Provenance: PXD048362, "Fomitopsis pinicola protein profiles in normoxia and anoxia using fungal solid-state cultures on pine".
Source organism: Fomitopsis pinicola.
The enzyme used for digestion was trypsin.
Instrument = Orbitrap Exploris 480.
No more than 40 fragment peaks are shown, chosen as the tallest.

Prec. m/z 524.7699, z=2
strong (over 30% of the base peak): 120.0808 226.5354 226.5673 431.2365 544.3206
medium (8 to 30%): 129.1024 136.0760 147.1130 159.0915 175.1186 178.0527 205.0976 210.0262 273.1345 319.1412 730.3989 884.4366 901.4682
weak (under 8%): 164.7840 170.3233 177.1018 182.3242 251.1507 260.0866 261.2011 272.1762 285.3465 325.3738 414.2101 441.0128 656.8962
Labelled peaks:
y1 +R: 175.1186
y4 +ANA: 431.2365
y5 +L: 544.3206
y6 +W: 730.3989
y8 +GN: 901.4682
b2 +FG: 205.0976
b3 +N: 319.1412
y4-NH3: 414.2101
y8-NH3: 884.4366
a2: 177.1018
F immonium: 120.0808
W immonium: 159.0915
First choice: FGNWLANAR, very strong
Mods: none
Molecular formula: C48H69N15O12
Monoisotopic mass: 1047.5250 Da
Error: +0.2 ppm
Share of listed intensity explained: 60%
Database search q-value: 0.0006
Measured neutral mass: 1047.525 Da
Residues whose order the peaks leave open: A6-A8